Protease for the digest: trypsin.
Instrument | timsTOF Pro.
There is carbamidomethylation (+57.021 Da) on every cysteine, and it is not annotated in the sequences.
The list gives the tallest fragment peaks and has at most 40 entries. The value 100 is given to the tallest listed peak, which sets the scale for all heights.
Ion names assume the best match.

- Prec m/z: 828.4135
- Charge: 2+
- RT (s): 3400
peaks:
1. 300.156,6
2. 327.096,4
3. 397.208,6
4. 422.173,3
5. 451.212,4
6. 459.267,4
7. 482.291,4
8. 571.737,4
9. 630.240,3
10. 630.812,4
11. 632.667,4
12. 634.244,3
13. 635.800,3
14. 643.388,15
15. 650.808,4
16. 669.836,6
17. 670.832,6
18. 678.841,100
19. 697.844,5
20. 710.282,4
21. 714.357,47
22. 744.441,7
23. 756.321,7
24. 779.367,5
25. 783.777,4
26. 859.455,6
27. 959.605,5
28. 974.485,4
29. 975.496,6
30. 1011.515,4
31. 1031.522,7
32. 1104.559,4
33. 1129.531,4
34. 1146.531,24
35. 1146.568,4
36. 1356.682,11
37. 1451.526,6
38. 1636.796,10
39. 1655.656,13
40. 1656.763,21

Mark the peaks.
m/z 459.267: y4
m/z 643.388: y6 +AL
m/z 744.441: y7 +T
m/z 859.455: y8 +D
m/z 974.485: y9 +D
m/z 1031.522: y10 +G
m/z 1146.531: y11 +D
m/z 1356.682: y13 +PI
m/z 678.841: y13²⁺
m/z 714.357: y14²⁺ +A
m/z 300.156: b3 +VEA
m/z 397.208: b4 +P
m/z 1129.531: y11-NH3
m/z 669.836: y13-H2O²⁺
m/z 779.367: b8-H2O

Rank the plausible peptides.
VEAPIDGDDTALNGIR 0.99

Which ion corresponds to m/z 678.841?
Peak m/z 678.841 -> y13²⁺: the last 13 residues (PIDGDDTALNGIR), charge 2+.

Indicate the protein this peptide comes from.
Vitelline membrane outer layer protein 1-like (LOC113039083, A0A6P6IYC2, Carassius auratus), residues 97 to 112 (other genes whose proteins hold it: 3).

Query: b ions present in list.
b3 and b4.